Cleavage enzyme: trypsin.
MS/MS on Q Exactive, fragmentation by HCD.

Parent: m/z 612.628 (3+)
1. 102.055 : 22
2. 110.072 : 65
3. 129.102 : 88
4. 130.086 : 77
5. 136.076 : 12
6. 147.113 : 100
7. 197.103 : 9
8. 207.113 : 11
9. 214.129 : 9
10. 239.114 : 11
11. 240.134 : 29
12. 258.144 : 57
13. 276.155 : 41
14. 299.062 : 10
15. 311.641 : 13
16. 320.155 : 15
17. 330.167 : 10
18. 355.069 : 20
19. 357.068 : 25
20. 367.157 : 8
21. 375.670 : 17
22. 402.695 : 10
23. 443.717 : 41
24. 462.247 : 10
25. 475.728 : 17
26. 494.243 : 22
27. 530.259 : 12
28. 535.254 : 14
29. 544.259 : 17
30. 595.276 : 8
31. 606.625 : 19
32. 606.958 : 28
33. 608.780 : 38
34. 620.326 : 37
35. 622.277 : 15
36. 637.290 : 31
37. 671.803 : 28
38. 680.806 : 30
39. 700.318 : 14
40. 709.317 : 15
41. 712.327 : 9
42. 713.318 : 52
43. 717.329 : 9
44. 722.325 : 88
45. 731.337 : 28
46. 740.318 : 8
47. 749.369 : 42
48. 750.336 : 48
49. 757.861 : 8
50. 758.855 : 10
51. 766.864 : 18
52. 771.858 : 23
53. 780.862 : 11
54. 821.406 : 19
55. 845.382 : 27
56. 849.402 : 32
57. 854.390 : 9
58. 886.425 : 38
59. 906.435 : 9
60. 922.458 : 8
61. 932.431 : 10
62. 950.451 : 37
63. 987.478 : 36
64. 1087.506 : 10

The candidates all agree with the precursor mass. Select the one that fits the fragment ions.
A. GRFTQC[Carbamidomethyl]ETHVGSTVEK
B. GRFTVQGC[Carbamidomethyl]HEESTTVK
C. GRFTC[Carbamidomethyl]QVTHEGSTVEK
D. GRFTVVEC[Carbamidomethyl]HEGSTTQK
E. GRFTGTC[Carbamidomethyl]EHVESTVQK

Candidate C: GRFTC[Carbamidomethyl]QVTHEGSTVEK.

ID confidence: 99%
Peak identities:
mz,ion
102.055,imm(E)
110.072,imm(H)
129.102,y1-H2O
130.086,y1-NH3
147.113,y1
197.103,b2-NH3
214.129,b2
239.114,int TH
258.144,y2-H2O
276.155,y2
311.641,b5²⁺
330.167,int TVE
367.157,b6-NH3²⁺
375.670,b6²⁺
443.717,y8²⁺
462.247,b4
475.728,b8²⁺
494.243,y9²⁺
535.254,b9-H2O²⁺
544.259,b9²⁺
606.625,parent-H2O³⁺
606.958,parent-NH3³⁺
608.780,b10²⁺
620.326,y6
622.277,b5
637.290,b11²⁺
671.803,b12-H2O²⁺
680.806,b12²⁺
722.325,b13-H2O²⁺
731.337,b13²⁺
749.369,y7
750.336,b6
771.858,b14-H2O²⁺
780.862,b14²⁺
821.406,a7
845.382,b15²⁺
849.402,b7
886.425,y8
922.458,a8
932.431,b8-H2O
950.451,b8
987.478,y9
1087.506,b9